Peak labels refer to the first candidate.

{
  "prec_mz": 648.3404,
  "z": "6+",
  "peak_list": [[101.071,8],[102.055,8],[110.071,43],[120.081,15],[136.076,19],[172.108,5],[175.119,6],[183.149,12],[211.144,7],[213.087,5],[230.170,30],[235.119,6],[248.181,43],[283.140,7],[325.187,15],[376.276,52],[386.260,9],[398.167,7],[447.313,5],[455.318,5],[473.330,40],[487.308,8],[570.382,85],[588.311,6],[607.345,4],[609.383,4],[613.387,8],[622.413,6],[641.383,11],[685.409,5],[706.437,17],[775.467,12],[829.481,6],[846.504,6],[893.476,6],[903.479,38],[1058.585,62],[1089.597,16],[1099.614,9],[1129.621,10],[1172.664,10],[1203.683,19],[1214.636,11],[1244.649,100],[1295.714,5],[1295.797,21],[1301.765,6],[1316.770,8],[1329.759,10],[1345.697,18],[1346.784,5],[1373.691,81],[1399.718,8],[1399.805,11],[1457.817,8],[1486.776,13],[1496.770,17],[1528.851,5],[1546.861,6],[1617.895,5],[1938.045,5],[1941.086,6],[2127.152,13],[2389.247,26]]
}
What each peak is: 101.071 (imm Q) | 102.055 (imm E) | 110.071 (imm H) | 120.081 (imm F) | 136.076 (imm Y) | 183.149 (internal LP-28) | 211.144 (internal LP) | 213.087 (internal PD) | 230.170 (tag ion) | 235.119 (internal HP) | 283.140 (internal PGQ) | 376.276 (y1) | 398.167 (internal DPGQ) | 455.318 (y2-18) | 473.330 (y2) | 570.382 (y3) | 641.383 (internal PK[TMT6plex]GE) | 775.467 (b4) | 829.481 (b5-17) | 846.504 (b5) | 903.479 (internal PK[TMT6plex]GEFD) | 1058.585 (b7) | 1099.614 (y7) | 1129.621 (b8) | 1214.636 (y8) | 1244.649 (b9) | 1345.697 (a10) | 1373.691 (b10) | 1399.718 (y10) | 1486.776 (b11) | 1496.770 (y11) | 1941.086 (b13) | 2127.152 (b15) | 2389.247 (b17)
Peptide: [TMT6plex]-FRLEAPDADELPK[TMT6plex]GEFDPGQDTYQHPPK[TMT6plex]
Certainty: 0.99
Modified residues: a TMT 6/10/11-plex tag on the N-terminus, a TMT 6/10/11-plex tag on K13 and a TMT 6/10/11-plex tag on K28 | Calculated mass: 3883.9990 Da | Precursor mass error: -0.1 ppm | Matched intensity: 74% | Cleavages seen: 16 of 27 | Source protein: Aconitate hydratase, mitochondrial (ACO2, Q99798) | Protein positions: 522-549 | Taxon: Homo sapiens | Order taken from the database: F1-E4, P6-D7, P12-K13, G14-E15, F16-D17, G19-Q20, T22-H25

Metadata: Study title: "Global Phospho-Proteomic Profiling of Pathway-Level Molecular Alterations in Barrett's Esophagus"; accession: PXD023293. The sample originates from Homo sapiens. Sample conditions: material: esophageal biopsy; multiplexed: Barrett's esophagus, paired adjacent normal and non-Barrett's control biopsies. The peptides result from digestion with trypsin. Recorded on Q Exactive HF-X. Peaks come from MaxQuant's processed lists, in which most multiply charged fragments are given as 1+.